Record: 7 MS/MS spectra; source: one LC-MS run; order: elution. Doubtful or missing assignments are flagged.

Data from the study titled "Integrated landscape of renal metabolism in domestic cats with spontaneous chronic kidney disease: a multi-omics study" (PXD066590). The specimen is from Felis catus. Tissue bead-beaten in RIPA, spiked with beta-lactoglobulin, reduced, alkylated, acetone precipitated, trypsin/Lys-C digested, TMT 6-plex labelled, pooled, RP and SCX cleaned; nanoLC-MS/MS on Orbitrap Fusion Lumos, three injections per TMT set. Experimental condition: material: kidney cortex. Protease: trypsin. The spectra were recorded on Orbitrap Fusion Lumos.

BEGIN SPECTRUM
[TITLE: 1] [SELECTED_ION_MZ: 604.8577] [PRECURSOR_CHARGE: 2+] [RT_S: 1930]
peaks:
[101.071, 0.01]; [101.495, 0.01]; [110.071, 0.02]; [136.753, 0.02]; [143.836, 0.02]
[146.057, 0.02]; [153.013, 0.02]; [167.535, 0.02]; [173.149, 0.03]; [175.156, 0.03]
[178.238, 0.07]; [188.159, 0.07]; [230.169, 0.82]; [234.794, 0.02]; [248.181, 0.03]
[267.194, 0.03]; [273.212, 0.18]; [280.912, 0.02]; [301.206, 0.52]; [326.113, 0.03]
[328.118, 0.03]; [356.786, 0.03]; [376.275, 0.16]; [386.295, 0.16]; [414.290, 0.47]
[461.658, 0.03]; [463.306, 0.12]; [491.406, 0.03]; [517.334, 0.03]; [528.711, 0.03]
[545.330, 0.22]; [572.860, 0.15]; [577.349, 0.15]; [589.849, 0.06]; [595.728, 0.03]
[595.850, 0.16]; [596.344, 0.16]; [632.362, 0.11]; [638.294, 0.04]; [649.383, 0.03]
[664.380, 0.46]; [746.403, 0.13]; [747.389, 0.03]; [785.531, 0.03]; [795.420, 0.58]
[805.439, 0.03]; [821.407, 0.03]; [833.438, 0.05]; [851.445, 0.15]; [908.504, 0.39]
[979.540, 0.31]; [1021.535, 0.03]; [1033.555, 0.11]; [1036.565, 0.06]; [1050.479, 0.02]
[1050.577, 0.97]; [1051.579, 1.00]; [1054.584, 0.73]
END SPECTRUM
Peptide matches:
1. (tmt)-AIMSNSK(tmt) 0.99
Peak assignments: 230.17 = intact tag, 273.21 = a1, 301.21 = b1, 376.28 = y1, 386.30 = a2, 414.29 = b2, 463.31 = y2, 517.33 = a3, 545.33 = b3, 577.35 = y3, 595.85 = parent-18^2, 596.34 = parent-17^2, 632.36 = b4, 664.38 = y4, 746.40 = b5, 795.42 = y5, 805.44 = a6, 833.44 = b6, 908.50 = y6

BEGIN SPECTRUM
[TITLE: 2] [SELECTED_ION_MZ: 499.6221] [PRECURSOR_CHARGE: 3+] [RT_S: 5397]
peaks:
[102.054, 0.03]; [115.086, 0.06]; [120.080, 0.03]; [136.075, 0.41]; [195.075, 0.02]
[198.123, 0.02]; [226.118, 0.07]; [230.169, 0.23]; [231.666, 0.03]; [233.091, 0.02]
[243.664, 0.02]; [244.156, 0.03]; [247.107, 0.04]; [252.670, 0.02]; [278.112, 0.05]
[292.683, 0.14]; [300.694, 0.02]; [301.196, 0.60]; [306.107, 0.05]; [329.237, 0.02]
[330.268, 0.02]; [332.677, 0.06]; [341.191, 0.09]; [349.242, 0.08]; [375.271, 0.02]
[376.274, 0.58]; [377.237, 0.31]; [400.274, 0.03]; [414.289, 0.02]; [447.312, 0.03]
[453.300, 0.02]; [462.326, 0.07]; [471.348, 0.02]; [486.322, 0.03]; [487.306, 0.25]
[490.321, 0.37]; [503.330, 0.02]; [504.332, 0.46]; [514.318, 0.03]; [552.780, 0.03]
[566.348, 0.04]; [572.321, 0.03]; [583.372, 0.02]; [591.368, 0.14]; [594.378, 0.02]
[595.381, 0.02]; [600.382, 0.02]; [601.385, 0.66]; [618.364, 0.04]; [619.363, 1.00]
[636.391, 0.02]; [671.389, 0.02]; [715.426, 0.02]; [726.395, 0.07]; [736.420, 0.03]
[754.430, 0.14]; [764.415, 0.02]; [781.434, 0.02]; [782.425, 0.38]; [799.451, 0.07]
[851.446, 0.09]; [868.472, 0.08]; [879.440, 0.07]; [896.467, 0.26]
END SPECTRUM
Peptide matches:
1. (tmt)-FIEYNPQK(tmt) 0.99
Peak assignments: 102.05 = immonium E, 120.08 = immonium F, 136.08 = immonium Y, 198.12 = internal-PQ-28, 226.12 = internal-PQ, 230.17 = intact tag, 244.16 = y2-17^2, 252.67 = y2^2, 278.11 = internal-YN, 292.68 = y3-17^2, 301.20 = y3^2, 349.24 = a1, 376.27 = y1, 377.24 = b1, 462.33 = a2, 486.32 = y2-18, 487.31 = y2-17, 490.32 = b2, 504.33 = y2, 583.37 = y3-18, 591.37 = a3, 601.39 = y3, 619.36 = b3, 715.43 = y4, 754.43 = a4, 764.42 = b4-18, 782.43 = b4, 868.47 = a5, 879.44 = b5-17, 896.47 = b5

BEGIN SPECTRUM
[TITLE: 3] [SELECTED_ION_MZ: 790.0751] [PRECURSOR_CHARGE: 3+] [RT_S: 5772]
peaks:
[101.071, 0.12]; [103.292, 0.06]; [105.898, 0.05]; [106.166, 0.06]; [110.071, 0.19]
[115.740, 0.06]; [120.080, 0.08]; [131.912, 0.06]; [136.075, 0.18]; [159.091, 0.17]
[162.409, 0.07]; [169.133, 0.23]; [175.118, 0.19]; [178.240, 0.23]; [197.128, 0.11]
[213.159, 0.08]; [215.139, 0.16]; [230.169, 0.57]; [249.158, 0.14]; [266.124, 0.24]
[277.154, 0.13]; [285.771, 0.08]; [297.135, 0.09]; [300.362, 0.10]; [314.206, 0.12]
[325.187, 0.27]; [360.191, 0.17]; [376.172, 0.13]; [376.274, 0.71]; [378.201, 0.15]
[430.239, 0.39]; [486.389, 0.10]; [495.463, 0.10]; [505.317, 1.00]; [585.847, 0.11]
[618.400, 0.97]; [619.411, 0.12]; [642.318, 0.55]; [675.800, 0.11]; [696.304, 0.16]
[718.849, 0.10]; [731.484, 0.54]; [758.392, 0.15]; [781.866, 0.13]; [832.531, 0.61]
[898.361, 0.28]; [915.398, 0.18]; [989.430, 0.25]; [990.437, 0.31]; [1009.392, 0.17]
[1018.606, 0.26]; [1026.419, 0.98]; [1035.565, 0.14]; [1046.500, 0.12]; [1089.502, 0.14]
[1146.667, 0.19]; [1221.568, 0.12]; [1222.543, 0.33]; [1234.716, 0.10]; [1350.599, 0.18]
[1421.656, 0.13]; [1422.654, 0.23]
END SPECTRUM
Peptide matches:
1. HQQSTNSDQPVQWTLLEK(tmt) 0.99
Peak assignments: 101.07 = immonium Q, 110.07 = immonium H, 159.09 = immonium W, 169.13 = internal-PV-28, 197.13 = internal-PV, 215.14 = internal-TL, 230.17 = intact tag, 266.12 = b2, 325.19 = internal-QPV, 376.17 = b3-18, 376.27 = y1, 505.32 = y2, 618.40 = y3, 619.41 = y3 iso1, 675.80 = b12^2, 696.30 = b6, 731.48 = y4, 832.53 = y5, 898.36 = b8, 1009.39 = b9-17, 1018.61 = y6, 1026.42 = b9, 1146.67 = y7, 1222.54 = b11, 1350.60 = b12

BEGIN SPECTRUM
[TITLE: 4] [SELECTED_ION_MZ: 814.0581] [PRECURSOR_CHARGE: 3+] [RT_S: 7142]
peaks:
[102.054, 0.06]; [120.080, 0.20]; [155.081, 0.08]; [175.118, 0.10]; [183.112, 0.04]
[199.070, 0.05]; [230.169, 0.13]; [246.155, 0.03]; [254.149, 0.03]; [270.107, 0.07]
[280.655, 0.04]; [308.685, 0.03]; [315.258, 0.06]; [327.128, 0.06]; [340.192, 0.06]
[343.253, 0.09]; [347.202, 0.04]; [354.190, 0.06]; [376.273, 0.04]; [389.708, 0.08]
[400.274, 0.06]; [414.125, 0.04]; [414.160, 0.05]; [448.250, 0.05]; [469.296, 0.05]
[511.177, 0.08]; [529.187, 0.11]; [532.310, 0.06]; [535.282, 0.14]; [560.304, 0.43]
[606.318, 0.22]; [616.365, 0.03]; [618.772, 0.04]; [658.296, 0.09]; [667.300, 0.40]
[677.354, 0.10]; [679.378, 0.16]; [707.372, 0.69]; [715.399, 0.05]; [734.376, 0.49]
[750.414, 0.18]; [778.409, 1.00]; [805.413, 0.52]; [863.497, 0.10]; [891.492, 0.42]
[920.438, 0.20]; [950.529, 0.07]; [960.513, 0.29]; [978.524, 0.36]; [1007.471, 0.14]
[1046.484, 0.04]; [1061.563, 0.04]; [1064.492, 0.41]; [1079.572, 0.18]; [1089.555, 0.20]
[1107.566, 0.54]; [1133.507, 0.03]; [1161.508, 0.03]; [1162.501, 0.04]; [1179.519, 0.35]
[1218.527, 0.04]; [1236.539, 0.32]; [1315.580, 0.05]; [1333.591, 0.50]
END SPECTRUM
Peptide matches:
1. (tmt)-IGC(cam)FALSEPGN(deam)GSDAGAASTTAR 0.40
Peak assignments: 102.05 = immonium E, 120.08 = immonium F, 155.08 = internal-PG, 175.12 = y1, 230.17 = intact tag, 246.16 = y2, 270.11 = internal-PGN(deam), 315.26 = a1, 327.13 = internal-PGN(deam)G, 343.25 = b1, 347.20 = y3, 400.27 = b2, 414.16 = internal-PGN(deam)GS, 448.25 = y4, 529.19 = internal-PGN(deam)GSD, 532.31 = a3, 535.28 = y5, 560.30 = b3, 606.32 = y6, 618.77 = y14^2, 658.30 = y15-18^2, 667.30 = y15^2, 677.35 = y7, 679.38 = a4, 707.37 = b4, 734.38 = y8, 750.41 = a5, 778.41 = b5, 805.41 = y9, 863.50 = a6, 891.49 = b6, 920.44 = y10, 950.53 = a7, 960.51 = b7-18, 978.52 = b7, 1007.47 = y11, 1046.48 = y12-18, 1064.49 = y12, 1079.57 = a8, 1089.56 = b8-18, 1107.57 = b8, 1161.51 = y13-18, 1162.50 = y13-17, 1179.52 = y13, 1218.53 = y14-18, 1236.54 = y14, 1315.58 = y15-18, 1333.59 = y15

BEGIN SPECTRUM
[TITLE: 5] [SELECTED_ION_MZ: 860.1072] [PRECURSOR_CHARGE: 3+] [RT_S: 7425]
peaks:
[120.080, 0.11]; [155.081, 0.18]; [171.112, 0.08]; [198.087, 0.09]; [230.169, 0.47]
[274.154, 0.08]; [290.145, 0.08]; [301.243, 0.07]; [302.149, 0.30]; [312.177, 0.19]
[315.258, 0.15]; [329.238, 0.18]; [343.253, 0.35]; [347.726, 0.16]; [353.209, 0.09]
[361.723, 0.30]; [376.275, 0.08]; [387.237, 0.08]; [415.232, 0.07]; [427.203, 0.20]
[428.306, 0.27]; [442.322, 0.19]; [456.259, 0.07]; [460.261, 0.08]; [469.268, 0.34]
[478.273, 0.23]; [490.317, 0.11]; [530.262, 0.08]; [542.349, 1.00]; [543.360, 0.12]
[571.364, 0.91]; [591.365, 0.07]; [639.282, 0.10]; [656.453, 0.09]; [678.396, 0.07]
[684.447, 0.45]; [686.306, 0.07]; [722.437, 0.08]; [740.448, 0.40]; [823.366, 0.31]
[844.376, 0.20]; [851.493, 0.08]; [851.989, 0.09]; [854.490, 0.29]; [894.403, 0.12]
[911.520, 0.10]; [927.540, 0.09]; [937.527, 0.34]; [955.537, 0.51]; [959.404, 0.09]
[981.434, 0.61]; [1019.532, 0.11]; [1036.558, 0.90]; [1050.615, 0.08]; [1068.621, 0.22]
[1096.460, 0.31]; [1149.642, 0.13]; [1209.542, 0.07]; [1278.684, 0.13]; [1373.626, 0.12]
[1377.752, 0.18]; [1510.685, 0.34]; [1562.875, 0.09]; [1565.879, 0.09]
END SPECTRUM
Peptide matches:
1. (tmt)-VVNPTNTIPGFLN(deam)SAPSPDDRH 0.40
Peak assignments: 120.08 = immonium F, 155.08 = internal-PG, 230.17 = intact tag, 301.24 = a1, 302.15 = internal-PGF, 312.18 = y2, 329.24 = b1, 415.23 = internal-IPGF, 427.20 = y3, 428.31 = b2, 530.26 = internal-PGFLN(deam), 542.35 = b3, 543.36 = b3 iso1, 639.28 = y5, 722.44 = b5-18, 740.45 = b5, 823.37 = y7, 854.49 = b6, 894.40 = y8, 927.54 = a7, 937.53 = b7-18, 955.54 = b7, 981.43 = y9, 1050.62 = b8-18, 1068.62 = b8, 1096.46 = y10, 1209.54 = y11, 1510.69 = y14

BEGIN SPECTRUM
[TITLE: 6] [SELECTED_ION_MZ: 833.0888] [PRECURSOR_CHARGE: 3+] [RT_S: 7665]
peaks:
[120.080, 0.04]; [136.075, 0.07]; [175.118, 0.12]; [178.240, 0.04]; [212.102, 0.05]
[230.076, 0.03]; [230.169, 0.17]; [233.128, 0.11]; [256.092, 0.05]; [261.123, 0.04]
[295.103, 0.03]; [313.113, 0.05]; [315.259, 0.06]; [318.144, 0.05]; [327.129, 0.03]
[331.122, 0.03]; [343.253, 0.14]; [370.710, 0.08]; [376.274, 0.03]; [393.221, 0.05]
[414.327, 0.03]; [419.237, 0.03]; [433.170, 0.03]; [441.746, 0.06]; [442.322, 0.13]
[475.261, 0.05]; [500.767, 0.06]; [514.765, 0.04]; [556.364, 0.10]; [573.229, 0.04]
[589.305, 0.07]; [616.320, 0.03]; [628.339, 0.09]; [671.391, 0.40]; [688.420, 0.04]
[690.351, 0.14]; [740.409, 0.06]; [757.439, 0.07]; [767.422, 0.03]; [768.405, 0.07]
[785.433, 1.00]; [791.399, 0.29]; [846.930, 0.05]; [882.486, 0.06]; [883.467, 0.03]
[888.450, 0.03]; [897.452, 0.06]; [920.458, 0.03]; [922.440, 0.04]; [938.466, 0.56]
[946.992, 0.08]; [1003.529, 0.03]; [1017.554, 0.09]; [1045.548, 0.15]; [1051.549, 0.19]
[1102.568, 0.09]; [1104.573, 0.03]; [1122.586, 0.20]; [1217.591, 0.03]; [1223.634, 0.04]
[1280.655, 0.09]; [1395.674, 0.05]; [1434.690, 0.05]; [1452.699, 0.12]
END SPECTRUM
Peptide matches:
1. (tmt)-IVNDNPYGN(deam)GTAIFTTNGATAR 0.40
Peak assignments: 120.08 = immonium F, 136.08 = immonium Y, 175.12 = y1, 212.10 = internal-NP, 230.08 = internal-ND, 230.17 = intact tag, 233.13 = internal-PY-28, 261.12 = internal-PY, 315.26 = a1, 318.14 = internal-PYG, 327.13 = internal-DNP, 331.12 = internal-GN(deam)GT, 343.25 = b1, 414.33 = a2, 433.17 = internal-PYGN(deam), 442.32 = b2, 475.26 = y5, 556.36 = b3, 589.31 = y6, 671.39 = b4, 690.35 = y7, 757.44 = a5, 767.42 = b5-18, 768.41 = b5-17, 785.43 = b5, 791.40 = y8, 882.49 = b6, 920.46 = y9-18, 938.47 = y9, 1017.55 = a7, 1045.55 = b7, 1051.55 = y10, 1102.57 = b8, 1104.57 = y11-18, 1122.59 = y11, 1217.59 = b9, 1223.63 = y12, 1280.66 = y13, 1395.67 = y14, 1434.69 = y15-18, 1452.70 = y15

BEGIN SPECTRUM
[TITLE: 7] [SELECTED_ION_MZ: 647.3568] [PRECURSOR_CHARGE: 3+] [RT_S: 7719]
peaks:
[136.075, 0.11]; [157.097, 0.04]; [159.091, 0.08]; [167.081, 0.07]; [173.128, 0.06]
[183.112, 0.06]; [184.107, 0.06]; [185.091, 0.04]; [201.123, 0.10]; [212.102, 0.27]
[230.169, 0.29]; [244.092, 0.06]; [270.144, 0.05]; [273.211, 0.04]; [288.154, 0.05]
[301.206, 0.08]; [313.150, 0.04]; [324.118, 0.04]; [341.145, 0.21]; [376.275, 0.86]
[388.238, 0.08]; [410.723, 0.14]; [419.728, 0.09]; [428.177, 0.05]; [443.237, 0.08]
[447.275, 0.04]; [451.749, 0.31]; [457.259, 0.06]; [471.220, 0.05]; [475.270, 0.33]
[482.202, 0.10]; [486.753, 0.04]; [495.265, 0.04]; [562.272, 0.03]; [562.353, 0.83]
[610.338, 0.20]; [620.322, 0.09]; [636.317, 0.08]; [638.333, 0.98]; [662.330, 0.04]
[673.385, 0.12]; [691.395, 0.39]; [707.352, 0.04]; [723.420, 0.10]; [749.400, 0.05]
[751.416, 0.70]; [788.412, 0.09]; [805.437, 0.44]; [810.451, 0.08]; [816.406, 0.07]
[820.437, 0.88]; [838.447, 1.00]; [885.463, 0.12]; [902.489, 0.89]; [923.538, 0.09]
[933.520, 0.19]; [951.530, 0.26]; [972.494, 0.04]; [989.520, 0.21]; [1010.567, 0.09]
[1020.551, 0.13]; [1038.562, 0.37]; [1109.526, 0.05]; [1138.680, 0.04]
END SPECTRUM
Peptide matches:
1. (tmt)-ASSYLSLSPNEWK(tmt) 0.99
Peak assignments: 136.08 = immonium Y, 157.10 = internal-SP-28, 159.09 = immonium W, 167.08 = internal-SP-18, 173.13 = internal-LS-28, 183.11 = internal-LS-18, 184.11 = internal-PN-28, 185.09 = internal-SP, 201.12 = internal-LS, 212.10 = internal-PN, 230.17 = intact tag, 244.09 = internal-NE, 270.14 = internal-SLS-18, 273.21 = a1, 288.15 = internal-SLS, 301.21 = b1, 341.15 = internal-PNE, 376.28 = y1, 388.24 = b2, 428.18 = internal-SPNE, 443.24 = y5-17^2, 447.28 = a3, 451.75 = y5^2, 457.26 = b3-18, 475.27 = b3, 486.75 = y6-17^2, 495.27 = y6^2, 562.35 = y2, 610.34 = a4, 620.32 = b4-18, 638.33 = b4, 673.39 = y3-18, 691.40 = y3, 723.42 = a5, 751.42 = b5, 788.41 = y4-17, 805.44 = y4, 810.45 = a6, 838.45 = b6, 885.46 = y5-17, 902.49 = y5, 923.54 = a7, 933.52 = b7-18, 951.53 = b7, 972.49 = y6-17, 989.52 = y6, 1010.57 = a8, 1020.55 = b8-18, 1038.56 = b8